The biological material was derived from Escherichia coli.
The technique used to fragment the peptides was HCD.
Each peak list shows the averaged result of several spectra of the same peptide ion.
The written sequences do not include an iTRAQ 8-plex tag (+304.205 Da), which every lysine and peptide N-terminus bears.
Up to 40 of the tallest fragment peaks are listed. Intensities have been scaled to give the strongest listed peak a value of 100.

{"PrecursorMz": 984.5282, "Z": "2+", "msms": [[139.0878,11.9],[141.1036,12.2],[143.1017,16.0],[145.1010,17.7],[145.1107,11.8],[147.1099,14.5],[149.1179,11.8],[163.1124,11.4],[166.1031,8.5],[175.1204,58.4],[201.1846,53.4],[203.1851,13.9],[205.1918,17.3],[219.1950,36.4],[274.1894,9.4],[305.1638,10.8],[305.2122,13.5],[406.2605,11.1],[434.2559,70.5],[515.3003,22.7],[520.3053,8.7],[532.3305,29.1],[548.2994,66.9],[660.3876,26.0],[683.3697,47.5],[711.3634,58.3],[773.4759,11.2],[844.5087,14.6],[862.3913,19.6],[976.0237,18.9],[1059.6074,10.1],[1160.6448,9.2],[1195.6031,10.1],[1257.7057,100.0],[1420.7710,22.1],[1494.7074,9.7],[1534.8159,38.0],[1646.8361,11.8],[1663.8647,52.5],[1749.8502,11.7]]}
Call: ENYPTSQAIGAPLFR (confidence 99%)
Chemical formula: C82[13C]7H138N23[15N]O26
Monoisotopic mass: 1967.0419 Da
Backbone bonds with an ion: 10 of 14
Explained peaks: 175.1204 is y1 | 305.1638 is y2-NH3 | 305.2122 is whole tag | 406.2605 is a1 | 434.2559 is b1 | 515.3003 is y4-NH3 | 520.3053 is a2 | 532.3305 is y4 | 548.2994 is b2 | 660.3876 is y6 | 683.3697 is a3 | 711.3634 is b3 | 773.4759 is y7 | 844.5087 is y8 | 976.0237 is p-NH3++ | 1059.6074 is y10 | 1160.6448 is y11 | 1195.6031 is b8 | 1257.7057 is y12 | 1420.7710 is y13 | 1534.8159 is y14